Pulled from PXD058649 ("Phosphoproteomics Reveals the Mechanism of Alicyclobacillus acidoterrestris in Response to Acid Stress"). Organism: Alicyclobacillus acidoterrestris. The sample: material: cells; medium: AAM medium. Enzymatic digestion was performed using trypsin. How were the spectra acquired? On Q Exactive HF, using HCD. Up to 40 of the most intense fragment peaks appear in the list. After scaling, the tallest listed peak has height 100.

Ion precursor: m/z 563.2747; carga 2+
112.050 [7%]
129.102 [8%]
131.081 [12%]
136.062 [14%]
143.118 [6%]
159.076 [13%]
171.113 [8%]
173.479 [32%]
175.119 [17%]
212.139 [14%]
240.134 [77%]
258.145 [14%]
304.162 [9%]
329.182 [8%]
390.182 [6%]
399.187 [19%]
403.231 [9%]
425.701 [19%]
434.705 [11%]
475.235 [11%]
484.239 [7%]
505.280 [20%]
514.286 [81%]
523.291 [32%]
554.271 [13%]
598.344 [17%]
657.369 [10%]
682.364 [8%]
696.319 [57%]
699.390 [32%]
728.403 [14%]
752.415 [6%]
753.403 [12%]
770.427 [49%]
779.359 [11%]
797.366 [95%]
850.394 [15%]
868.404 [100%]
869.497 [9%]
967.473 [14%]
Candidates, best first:
* GTVAT(ph)GRVER (very high)
Formula: C42H77N16O18P | Precursor mass error: +0.8 ppm | Matched intensity: 74% | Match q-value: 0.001 | From protein: Elongation factor Tu (tuf, T0D867) | Residues: 225-234 | Protein's organism: Alicyclobacillus acidoterrestris | Order not fixed by the main ion series: G1-T2, T5-R7
Explained peaks: y1 at 175.119, y2 at 304.162, y3 at 403.231, y6 at 797.366, y6²⁺ at 399.187, y7 at 868.404, y7²⁺ at 434.705, y8 at 967.473, y8²⁺ at 484.239, b2 at 159.076, b3 at 258.145, b4 at 329.182, y5-H2O at 598.344, y6-H3PO4 at 699.390, y6-H2O at 779.359, y6-H2O²⁺ at 390.182, y7-H3PO4 at 770.427, y7-H2O at 850.394, y7-H2O²⁺ at 425.701, y8-H3PO4 at 869.497, y8-H2O²⁺ at 475.235, b3-H2O at 240.134, a2 at 131.081, precursor-H3PO4²⁺ at 514.286, precursor-H2O²⁺ at 554.271, int VA-CO at 143.118, int VA at 171.113